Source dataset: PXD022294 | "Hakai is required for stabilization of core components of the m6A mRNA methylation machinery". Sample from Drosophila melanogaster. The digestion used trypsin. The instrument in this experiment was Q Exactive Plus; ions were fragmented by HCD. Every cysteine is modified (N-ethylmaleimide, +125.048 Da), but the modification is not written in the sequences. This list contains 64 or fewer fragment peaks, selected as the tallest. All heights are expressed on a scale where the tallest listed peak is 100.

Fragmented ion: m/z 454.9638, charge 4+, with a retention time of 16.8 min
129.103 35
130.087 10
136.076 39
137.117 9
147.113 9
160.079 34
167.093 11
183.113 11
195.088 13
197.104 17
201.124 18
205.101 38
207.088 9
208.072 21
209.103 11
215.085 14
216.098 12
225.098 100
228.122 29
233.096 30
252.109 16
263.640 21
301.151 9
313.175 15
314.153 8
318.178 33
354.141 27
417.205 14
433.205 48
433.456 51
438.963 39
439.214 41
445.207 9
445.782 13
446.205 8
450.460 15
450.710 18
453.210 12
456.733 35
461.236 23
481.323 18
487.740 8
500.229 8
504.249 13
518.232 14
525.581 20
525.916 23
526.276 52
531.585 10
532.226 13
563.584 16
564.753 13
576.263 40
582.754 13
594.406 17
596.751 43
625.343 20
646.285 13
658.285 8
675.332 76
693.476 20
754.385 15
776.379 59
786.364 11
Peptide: SHEVKDM[Oxidation]GYEVAHNGK - 0.99
PTMs: oxidation on M7
Formula: C76H117N23O27S
Calculated mass: 1815.8210 Da
Precursor mass error: +2.8 ppm
From protein: protein-serine/threonine phosphatase (PpD3, Q9VH81)
Residues: 448-463
Neutral mass: 1815.826 Da
Order not fixed by the main ion series: K5-M7, G8-Y9, N14-G15
Interpreted peaks: b2 225.098, y5 526.276, y15^4+ M+1 433.456, y15^4+ 433.205, b10^2+ 596.751, parent-CH4SO^4+ M+1 439.214, parent-CH4SO^4+ 438.963, Imm-Y 136.076, y1-H2O 129.103, y3 318.178, y4^2+ 228.122, b3 354.141, y5^2+ 263.640, y6 625.343, parent-NH3^4+ 450.710, a2 197.104, parent-H2O^4+ 450.460, y6^2+ 313.175, y7 754.385, b9^2+ 532.226, b11^2+ 646.285, b4 453.210, y14^3+ 531.585, y1-NH3 130.087, y3-NH3 301.151, b2-H2O 207.088, y1 147.113, y9^2+ 487.740